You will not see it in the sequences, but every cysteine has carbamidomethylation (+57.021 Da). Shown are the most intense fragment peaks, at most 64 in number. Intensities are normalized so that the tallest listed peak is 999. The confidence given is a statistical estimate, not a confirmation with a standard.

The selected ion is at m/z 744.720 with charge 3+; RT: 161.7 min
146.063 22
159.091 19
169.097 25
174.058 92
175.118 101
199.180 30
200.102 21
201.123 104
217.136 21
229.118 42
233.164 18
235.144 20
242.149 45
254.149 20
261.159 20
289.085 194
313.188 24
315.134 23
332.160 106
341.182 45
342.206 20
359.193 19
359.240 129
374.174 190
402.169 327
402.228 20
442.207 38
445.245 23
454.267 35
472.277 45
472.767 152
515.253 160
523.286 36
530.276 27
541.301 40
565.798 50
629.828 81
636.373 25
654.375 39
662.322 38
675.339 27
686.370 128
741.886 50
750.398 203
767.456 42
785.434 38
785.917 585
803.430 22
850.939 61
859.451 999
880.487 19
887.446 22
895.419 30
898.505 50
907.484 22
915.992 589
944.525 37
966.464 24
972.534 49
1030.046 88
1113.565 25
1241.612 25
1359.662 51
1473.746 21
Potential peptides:
- (ac)-MDILFAQIQADLRSNDALR 0.99
Molecular formula: C96H158N28O31S
Calculated monoisotopic mass: 2231.1369 Da
Intensity explained: 83%
Cleavages seen: 14 of 18
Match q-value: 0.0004
Peak labels:
146.063,a1
174.058,b1
175.118,y1
200.102,internal-AQ
201.123,internal-DI-CO
229.118,internal-DI
233.164,internal-LF-CO
242.149,internal-QI
261.159,internal-LF
289.085,b2
313.188,internal-AQI
359.240,y3
374.174,a3
402.169,b3
472.767,y8++
515.253,b4
530.276,y9++
565.798,y10++
629.828,y11++
662.322,b5
675.339,y6
686.370,y12++
741.886,y13-NH3++
750.398,y13++
785.917,y14++
850.939,y15-NH3++
859.451,y15++
907.484,y16-NH3++
915.992,y16++
944.525,y8
972.534,y17++
1030.046,y18++
1113.565,y10-NH3
1241.612,y11-NH3

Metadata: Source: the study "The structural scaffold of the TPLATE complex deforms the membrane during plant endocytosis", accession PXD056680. Organism: Arabidopsis thaliana. The digesting enzyme was trypsin.